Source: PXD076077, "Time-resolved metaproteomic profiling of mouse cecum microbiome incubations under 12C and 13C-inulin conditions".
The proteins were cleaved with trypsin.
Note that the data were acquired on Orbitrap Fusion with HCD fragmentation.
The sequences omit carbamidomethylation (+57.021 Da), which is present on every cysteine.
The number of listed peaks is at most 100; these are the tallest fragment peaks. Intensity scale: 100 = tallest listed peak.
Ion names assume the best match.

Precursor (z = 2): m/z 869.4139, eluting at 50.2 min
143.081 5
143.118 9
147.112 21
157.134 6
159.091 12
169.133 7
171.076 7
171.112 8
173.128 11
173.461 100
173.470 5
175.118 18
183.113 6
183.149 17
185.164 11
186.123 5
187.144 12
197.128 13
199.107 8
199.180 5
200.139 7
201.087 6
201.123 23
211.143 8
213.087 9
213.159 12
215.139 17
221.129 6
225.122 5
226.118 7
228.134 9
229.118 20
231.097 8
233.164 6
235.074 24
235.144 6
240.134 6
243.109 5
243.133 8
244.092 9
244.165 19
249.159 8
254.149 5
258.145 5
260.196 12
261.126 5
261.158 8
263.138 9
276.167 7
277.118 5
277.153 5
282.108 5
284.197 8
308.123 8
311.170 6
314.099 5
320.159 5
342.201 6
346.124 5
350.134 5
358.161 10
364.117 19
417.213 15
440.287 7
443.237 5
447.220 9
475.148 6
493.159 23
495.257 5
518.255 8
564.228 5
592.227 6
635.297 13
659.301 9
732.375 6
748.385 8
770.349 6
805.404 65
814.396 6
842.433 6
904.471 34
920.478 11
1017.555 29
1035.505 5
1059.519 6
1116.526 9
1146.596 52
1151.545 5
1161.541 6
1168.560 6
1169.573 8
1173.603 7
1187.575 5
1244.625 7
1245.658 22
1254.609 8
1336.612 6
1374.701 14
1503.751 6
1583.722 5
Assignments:
ion	m/z
y1 +R	175.12
y2 +T	276.17
y5 +TEE	635.30
y6 +L	748.39
y7 +G	805.40
y8 +V	904.47
y9 +L	1017.56
y10 +E	1146.60
y11 +V	1245.66
y12 +E	1374.70
y13 +E	1503.75
b2 +M(ox)S	235.07
b3 +E	364.12
b4 +E	493.16
b5 +V	592.23
b2-CH4SO	171.08
b4-H2O	475.15
b7-CH4SO	770.35
a5	564.23
internal VEL	342.20
internal SEE	346.12
internal EEV	358.16
Possible peptides:
- M(ox)SEEVELVGLTEETR: 0.99
Molecular formula: C71H120N18O30S
Calculated mass: 1736.8138 Da
Error: -0.3 ppm
Order taken from the database: M1-S2, T11-E13